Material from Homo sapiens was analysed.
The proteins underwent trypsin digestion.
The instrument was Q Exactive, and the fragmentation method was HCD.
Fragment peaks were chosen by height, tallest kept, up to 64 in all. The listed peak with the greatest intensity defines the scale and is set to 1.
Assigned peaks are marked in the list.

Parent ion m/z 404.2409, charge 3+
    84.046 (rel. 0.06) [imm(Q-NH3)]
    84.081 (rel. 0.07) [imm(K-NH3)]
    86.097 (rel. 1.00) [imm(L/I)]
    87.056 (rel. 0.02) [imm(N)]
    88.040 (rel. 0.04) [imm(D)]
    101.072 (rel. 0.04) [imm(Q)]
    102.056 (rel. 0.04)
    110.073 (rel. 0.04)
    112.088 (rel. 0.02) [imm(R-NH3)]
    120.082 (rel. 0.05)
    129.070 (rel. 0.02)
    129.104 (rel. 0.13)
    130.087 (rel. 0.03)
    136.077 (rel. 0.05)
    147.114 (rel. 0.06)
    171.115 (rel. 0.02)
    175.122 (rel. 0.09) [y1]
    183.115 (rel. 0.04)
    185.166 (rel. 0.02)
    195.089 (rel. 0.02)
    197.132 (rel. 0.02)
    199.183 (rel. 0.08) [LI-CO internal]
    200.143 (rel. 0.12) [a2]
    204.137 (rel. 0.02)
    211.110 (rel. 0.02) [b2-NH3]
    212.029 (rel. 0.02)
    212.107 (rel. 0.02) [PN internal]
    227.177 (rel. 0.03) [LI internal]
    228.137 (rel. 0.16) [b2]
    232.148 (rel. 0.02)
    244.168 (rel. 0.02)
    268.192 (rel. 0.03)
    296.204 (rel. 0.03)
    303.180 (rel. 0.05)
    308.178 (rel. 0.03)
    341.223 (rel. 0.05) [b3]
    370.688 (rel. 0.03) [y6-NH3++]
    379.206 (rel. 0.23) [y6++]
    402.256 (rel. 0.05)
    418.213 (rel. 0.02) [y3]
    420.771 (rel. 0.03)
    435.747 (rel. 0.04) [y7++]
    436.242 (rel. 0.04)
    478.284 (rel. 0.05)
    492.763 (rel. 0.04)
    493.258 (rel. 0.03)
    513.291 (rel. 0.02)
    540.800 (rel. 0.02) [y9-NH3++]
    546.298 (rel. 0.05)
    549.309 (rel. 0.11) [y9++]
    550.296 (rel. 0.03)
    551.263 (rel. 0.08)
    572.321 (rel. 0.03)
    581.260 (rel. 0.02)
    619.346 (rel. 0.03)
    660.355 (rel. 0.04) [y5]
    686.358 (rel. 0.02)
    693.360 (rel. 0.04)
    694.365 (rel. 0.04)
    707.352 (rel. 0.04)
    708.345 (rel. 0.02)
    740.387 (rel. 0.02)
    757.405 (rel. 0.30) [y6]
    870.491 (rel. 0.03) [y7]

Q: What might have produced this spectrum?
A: INLIPNKQDR - 99%

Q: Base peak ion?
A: mz=86.097; ion=imm(L/I); description=the immonium ion of leucine or isoleucine

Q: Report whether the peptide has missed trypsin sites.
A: The chain stayed uncut after K7, which makes 1.

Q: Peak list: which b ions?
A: b2 and b3.